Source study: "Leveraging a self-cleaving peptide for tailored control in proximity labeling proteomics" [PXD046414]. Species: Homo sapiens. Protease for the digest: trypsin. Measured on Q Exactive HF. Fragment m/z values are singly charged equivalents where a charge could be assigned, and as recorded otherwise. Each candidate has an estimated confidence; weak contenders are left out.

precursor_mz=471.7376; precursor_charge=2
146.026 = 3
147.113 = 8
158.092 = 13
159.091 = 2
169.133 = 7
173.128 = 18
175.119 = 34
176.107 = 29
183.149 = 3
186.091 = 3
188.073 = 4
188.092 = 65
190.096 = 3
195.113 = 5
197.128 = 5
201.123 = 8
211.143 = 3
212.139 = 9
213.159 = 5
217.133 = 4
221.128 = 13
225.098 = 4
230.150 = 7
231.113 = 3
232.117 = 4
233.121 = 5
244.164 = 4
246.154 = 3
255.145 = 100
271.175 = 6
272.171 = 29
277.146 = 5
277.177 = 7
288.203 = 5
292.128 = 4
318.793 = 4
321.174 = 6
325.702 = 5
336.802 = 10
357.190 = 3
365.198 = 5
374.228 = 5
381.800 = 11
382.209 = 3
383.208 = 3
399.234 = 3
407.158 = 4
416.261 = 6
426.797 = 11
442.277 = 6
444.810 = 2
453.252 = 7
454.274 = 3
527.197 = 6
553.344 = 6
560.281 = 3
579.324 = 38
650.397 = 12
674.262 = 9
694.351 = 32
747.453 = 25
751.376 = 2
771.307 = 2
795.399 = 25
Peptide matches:
* FTDYQLR [99%]
PTMs: none
Calculated mass: 941.4607 Da
Precursor mass error: -0.0 ppm
Intensity explained: 26%
Bond coverage: 6 of 6
Peak assignments: [(175.119, "y1"), (288.203, "y2"), (416.261, "y3"), (579.324, "y4"), (694.351, "y5"), (795.399, "y6"), (158.092, "y1-NH3"), (271.175, "y2-NH3"), (399.234, "y3-NH3"), (231.113, "b2-H2O"), (221.128, "a2"), (407.158, "int. DYQ")]